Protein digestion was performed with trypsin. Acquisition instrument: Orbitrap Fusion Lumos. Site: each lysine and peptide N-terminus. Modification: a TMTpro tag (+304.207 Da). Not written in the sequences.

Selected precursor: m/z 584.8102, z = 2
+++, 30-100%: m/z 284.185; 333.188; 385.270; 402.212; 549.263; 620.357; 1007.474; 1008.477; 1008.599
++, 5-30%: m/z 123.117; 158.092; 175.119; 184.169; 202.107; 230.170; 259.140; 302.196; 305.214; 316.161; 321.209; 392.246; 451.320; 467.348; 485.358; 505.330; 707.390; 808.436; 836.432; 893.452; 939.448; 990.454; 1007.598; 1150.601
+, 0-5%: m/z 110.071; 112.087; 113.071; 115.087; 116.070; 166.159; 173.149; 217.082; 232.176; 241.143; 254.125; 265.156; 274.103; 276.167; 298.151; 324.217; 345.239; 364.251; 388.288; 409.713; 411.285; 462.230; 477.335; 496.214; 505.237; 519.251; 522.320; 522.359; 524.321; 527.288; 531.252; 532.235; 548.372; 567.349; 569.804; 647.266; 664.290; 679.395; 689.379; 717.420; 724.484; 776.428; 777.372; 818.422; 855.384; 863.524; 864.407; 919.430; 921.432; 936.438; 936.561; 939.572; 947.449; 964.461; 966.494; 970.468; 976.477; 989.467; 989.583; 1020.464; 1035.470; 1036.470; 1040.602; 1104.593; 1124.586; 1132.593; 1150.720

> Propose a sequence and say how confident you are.
SLDSEGTR
How sure: 0.99

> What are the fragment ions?
549.263 [y5], 620.357 [b3], 333.188 [y3], 175.119 [y1], 836.432 [b5], 707.390 [b4], 158.092 [y1-NH3], 893.452 [b6], 305.214 [tag ion], 392.246 [b1], 316.161 [y3-NH3], 505.330 [b2], 808.436 [a5], 259.140 [y2-NH3], 664.290 [y6], 777.372 [y7], 531.252 [y5-H2O], 647.266 [y6-NH3], 689.379 [b4-H2O], 462.230 [y4], 818.422 [b5-H2O], 276.167 [y2], 112.087 [R-NH3 immonium], 532.235 [y5-NH3], 477.335 [a2], 364.251 [a1], 679.395 [a4], 274.103 [SEG internal]

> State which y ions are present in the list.
y1, y2, y3, y4, y5, y6 and y7.

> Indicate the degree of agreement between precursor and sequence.
The computed m/z is 584.8101; the error is therefore +0.2 ppm.

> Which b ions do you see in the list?
b1, b2, b3, b4, b5 and b6.